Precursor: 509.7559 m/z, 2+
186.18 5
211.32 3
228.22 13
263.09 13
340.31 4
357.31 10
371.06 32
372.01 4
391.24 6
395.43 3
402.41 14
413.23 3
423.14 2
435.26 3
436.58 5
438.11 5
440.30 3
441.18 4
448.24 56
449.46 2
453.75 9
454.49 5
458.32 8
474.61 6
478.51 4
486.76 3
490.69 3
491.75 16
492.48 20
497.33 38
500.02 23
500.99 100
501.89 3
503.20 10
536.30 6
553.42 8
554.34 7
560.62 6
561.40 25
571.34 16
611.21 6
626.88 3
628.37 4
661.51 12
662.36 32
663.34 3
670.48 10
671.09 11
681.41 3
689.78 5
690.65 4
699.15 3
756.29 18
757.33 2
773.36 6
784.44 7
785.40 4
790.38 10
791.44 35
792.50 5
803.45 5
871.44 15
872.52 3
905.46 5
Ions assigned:
* 228.22 = b2
* 263.09 = y2
* 340.31 = b3-NH3
* 357.31 = b3
* 391.24 = y3
* 440.30 = b4-H2O
* 441.18 = b4-NH3
* 448.24 = y4
* 458.32 = b4
* 500.99 = parent-H2O²⁺
* 553.42 = b5-H2O
* 561.40 = y5
* 571.34 = b5
* 628.37 = b6
* 662.36 = y6
* 663.34 = y6 iso1
* 773.36 = y7-H2O
* 791.44 = y7
* 792.50 = y7 iso1
* 871.44 = b8
* 872.52 = b8 iso1
* 905.46 = y8
Suggested sequence: LNETLGKDE
Conf.: very strong
Elemental formula: C42H71N11O18
Monoisotopic mass: 1017.4979 Da
Share of listed intensity explained: 52%
Observed mass: 1017.497 Da

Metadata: The study covers Bathymodiolus thermophilus and Bathymodiolus azoricus. Recorded for this sample: material: gill tissue. The proteins were cleaved with trypsin. The fragment scans are low resolution (about ±0.5 m/z).